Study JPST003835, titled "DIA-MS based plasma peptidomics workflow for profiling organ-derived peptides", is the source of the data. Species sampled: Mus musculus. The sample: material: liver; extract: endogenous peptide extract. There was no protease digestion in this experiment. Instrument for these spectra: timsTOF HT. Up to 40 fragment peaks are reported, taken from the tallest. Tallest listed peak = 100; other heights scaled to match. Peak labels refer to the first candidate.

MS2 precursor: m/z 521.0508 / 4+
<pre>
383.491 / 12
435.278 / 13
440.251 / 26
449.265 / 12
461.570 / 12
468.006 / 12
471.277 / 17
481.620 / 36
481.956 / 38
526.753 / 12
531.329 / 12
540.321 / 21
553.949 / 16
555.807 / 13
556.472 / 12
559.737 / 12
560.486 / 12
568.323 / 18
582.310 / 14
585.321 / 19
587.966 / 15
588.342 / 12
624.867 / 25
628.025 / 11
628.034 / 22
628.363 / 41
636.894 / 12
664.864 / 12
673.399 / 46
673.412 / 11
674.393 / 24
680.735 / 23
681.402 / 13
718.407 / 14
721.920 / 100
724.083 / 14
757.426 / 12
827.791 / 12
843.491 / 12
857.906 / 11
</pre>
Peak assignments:
- y3+, 435.278
- int(PVKD), 440.251
- y11+++, 449.265
- y16++++, 471.277
- y12+++, 481.620
- y12+++ M+1, 481.956
- y9++, 568.323
- y10++, 624.867
- y16+++, 628.025
- y11++, 673.399
- y12++, 721.920
- y14++, 843.491
Shortlist: {"AQPVKDPPLGKKQMQLFR": "fairly confident"}
Molecular formula: C94H157N27O24S
Monoisotopic mass: 2080.1616 Da
Precursor error: +6.0 ppm
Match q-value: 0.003
Protein: N-acetyltransferase family 8 member 2 (Nat8f2, Q8CHQ9)
Protein positions: 123-140
Observed mass: 2080.174 Da
Order not shown by the fragments: A1-Q2, P3-V4, K5-D6, G10-Q15, L16-R18